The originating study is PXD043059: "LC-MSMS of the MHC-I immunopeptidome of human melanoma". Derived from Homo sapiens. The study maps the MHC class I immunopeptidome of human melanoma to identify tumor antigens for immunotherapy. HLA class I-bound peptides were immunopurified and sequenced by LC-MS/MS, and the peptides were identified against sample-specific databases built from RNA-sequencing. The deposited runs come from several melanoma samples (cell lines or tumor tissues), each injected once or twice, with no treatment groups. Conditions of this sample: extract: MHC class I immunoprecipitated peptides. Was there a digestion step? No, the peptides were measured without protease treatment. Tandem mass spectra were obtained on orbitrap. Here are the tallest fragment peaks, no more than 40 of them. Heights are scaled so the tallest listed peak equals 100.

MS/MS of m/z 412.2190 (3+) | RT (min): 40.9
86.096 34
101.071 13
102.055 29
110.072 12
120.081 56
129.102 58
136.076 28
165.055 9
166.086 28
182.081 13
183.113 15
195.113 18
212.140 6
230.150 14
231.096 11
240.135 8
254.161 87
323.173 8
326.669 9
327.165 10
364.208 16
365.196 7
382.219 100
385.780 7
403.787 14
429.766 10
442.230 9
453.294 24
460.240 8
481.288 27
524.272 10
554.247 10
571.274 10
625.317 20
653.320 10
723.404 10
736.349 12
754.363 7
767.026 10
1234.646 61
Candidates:
1. RPQVETKTEF (prob. 99%)
Modified residues: none | Chemical formula: C54H87N15O18 | Theoretical neutral mass: 1233.6354 Da | Cleavages seen: 6 of 9 | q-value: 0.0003 | From protein: Raftlin-2 (RFTN2, Q52LD8) | Location: 25-34 | Stretches of unproven order: R1-P2, K7-E9
Interpreted peaks: b(3) 382.219 | b(2) 254.161 | precursor 1234.646 | immonium F 120.081 | immonium E 102.055 | y(1) 166.086 | b(4) 481.288 | a(4) 453.294 | y(5) 625.317 | b(3)-H2O 364.208 | TK internal 230.150 | immonium Q 101.071 | y(6)-H2O 736.349 | ET internal 231.096 | y(4) 524.272 | ETKT internal 460.240 | y(6) 754.363 | b(3)-NH3 365.196 | TK-H2O internal 212.140